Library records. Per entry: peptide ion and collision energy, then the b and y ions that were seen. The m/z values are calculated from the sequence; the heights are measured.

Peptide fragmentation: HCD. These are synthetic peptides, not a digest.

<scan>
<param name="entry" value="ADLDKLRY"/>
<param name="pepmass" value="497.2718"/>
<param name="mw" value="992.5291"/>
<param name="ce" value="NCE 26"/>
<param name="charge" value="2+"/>
<Mz>182.08 187.07 290.18 300.16 338.18 347.70 404.24 406.73 415.18 451.27 461.75 579.36 656.36 694.39 807.47 922.50</Mz>
<RelativeIntensity>41 20 5 9 11 9 100 31 14 27 49 41 5 69 33 5</RelativeIntensity>
<ion>"y1+" "b2+" "y4++" "b3+" "y2+" "y5++" "y6++" "b7++" "b4+" "y3+" "y7++" "y4+" "b6+" "y5+" "y6+" "y7+"</ion>
</scan>

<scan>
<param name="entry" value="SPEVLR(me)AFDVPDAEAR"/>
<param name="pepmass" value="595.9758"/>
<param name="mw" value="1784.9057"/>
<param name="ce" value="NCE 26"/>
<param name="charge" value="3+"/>
<Mz>185.09 246.16 314.13 329.66 348.71 379.20 384.22 446.24 457.76 515.27 526.29 561.26 564.81 630.82 658.32 687.36 696.40 736.90 757.38 767.44 801.42 849.94 872.41 914.51 1029.54 1090.52 1128.60</Mz>
<RelativeIntensity>15 7 9 81 3 3 3 14 3 52 2 14 18 7 100 28 2 29 9 3 63 5 8 3 32 1 28</RelativeIntensity>
<ion>"b2+" "y2+" "b3+" "y6++" "b6++" "y7++" "b7++" "y4+" "b8++" "b9++" "b5+" "y5+" "b10++" "y11++" "y6+" "y12++" "b6+" "y13++" "y7+" "b7+" "y14++" "y15++" "y8+" "b8+" "b9+" "y10+" "b10+"</ion>
</scan>

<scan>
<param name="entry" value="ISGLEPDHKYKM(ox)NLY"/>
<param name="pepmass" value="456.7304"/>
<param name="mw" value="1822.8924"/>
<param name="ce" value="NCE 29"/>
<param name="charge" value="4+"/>
<Mz>182.08 201.12 258.14 295.17 371.23 442.22 488.25 489.26 510.59 522.93 541.93 556.78 570.94 614.29 662.82 684.34 708.35 727.34 765.37 783.88 812.40 847.40 975.50</Mz>
<RelativeIntensity>33 21 31 6 6 5 3 3 3 4 6 26 14 17 100 4 4 22 13 15 16 4 4</RelativeIntensity>
<ion>"y1+" "b2+" "b3+" "y2+" "b4+" "y10+++" "y7++" "b9++" "b13+++" "y12+++" "y13+++" "y8++" "y14+++" "y9++" "y10++" "y5+" "b12++" "y11++" "b13++" "y12++" "y13++" "y6+" "y7+"</ion>
</scan>

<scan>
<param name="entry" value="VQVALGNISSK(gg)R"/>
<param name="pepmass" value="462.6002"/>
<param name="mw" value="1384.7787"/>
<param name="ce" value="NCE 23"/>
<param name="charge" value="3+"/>
<Mz>175.12 228.13 252.65 296.16 327.20 352.71 398.24 409.73 417.26 438.24 494.78 504.29 511.32 530.30 568.35 579.83 591.32 643.86 682.39 704.40 795.47 818.45 875.47 988.55 1059.59</Mz>
<RelativeIntensity>2 55 1 8 11 9 10 3 4 11 21 25 7 28 10 81 100 10 36 11 4 4 15 4 2</RelativeIntensity>
<ion>"y1+" "b2+" "y3++" "y4++" "b3+" "y5++" "b4+" "y6++" "y2+" "y7++" "y8++" "y3+" "b5+" "y9++" "b6+" "y10++" "y4+" "y11++" "b7+" "y5+" "b8+" "y6+" "y7+" "y8+" "y9+"</ion>
</scan>

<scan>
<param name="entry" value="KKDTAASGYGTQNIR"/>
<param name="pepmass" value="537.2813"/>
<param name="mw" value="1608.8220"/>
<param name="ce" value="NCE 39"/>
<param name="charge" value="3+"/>
<Mz>129.10 175.12 257.20 265.66 288.20 316.18 402.25 530.30 544.31 615.35 631.35 688.37 702.38 759.40 851.44 908.46 995.49</Mz>
<RelativeIntensity>11 23 5 1 9 2 22 33 5 6 25 100 2 12 13 13 6</RelativeIntensity>
<ion>"b2++" "y1+" "b2+" "y4++" "y2+" "y5++" "y3+" "y4+" "b5+" "b6+" "y5+" "y6+" "b7+" "b8+" "y7+" "y8+" "y9+"</ion>
</scan>

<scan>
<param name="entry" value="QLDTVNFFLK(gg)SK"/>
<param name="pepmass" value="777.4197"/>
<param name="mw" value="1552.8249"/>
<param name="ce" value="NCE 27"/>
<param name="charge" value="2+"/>
<Mz>147.11 234.14 242.15 357.18 458.22 476.28 589.37 656.85 736.44 883.50 997.55 1096.61 1197.66 1312.69 1320.69</Mz>
<RelativeIntensity>7 23 15 9 5 30 23 5 35 32 100 28 19 49 4</RelativeIntensity>
<ion>"y1+" "y2+" "b2+" "b3+" "b4+" "y3+" "y4+" "y10++" "y5+" "y6+" "y7+" "y8+" "y9+" "y10+" "b10+"</ion>
</scan>

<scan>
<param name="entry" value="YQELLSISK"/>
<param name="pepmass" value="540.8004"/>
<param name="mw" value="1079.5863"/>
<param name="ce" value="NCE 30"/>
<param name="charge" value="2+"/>
<Mz>147.11 234.14 292.13 347.23 421.17 434.26 459.27 534.26 547.34 660.43 789.47 917.53</Mz>
<RelativeIntensity>6 17 45 7 12 26 3 4 18 25 100 14</RelativeIntensity>
<ion>"y1+" "y2+" "b2+" "y3+" "b3+" "y4+" "y8++" "b4+" "y5+" "y6+" "y7+" "y8+"</ion>
</scan>

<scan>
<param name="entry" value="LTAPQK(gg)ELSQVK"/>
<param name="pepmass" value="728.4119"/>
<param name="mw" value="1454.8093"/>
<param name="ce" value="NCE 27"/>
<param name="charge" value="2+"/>
<Mz>147.11 215.14 246.18 374.24 461.27 537.30 574.36 585.83 621.35 671.87 703.40 753.43 882.47 945.54 995.55 1073.59 1170.65 1210.64 1241.68 1309.71</Mz>
<RelativeIntensity>4 4 3 1 5 1 4 100 39 6 5 1 1 6 2 3 21 1 6 1</RelativeIntensity>
<ion>"y1+" "b2+" "y2+" "y3+" "y4+" "y8++" "y5+" "y9++" "y10++" "y11++" "y6+" "b6+" "b7+" "y7+" "b8+" "y8+" "y9+" "b10+" "y10+" "b11+"</ion>
</scan>